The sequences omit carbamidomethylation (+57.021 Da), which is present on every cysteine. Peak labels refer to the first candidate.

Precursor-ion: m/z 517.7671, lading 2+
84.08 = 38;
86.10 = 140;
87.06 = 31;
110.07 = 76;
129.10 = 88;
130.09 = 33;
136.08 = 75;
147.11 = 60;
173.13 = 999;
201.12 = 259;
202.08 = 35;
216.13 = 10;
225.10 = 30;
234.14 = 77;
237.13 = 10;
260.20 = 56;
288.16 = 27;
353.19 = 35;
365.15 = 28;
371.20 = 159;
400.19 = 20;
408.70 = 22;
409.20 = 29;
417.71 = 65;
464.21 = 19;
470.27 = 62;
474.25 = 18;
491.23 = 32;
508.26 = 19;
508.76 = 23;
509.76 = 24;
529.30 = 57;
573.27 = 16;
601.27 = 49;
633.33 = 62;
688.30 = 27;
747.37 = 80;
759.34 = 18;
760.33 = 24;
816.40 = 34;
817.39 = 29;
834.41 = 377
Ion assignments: immonium K-NH3 (84.08), immonium L/I (86.10), immonium N (87.06), immonium H (110.07), y1-H2O (129.10), y1-NH3 (130.09), immonium Y (136.08), y1 (147.11), a2 (173.13), b2 (201.12), int SN (202.08), y2-H2O (216.13), int HS (225.10), y2 (234.14), int VH (237.13), b3 (288.16), y3-H2O (353.19), int SNY (365.15), y3 (371.20), y7-H2O++ (408.70), y7-NH3++ (409.20), y7++ (417.71), int SNYV (464.21), y4 (470.27), y8++ (474.25), p-H2O++ (508.76), y5 (633.33), y6 (747.37), y7-H2O (816.40), y7-NH3 (817.39), y7 (834.41)
Top hit: SLSNYVHSK - 99%
Mods: none | Calculated monoisotopic mass: 1033.5193 Da | Share of listed intensity explained: 90% | Bond coverage: 8 of 8 | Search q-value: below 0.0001 | From protein: Alpha-galactosidase (100117222, A0A7M7LJT6) | Organism: Nasonia vitripennis | Observed mass: 1033.520 Da

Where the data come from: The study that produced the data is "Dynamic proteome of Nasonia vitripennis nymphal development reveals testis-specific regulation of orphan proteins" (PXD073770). Sample organism: Nasonia vitripennis. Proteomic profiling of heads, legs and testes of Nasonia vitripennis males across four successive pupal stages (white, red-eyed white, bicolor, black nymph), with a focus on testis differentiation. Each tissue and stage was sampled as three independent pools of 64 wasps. Protein cleavage by trypsin. Instrument = Q Exactive HF.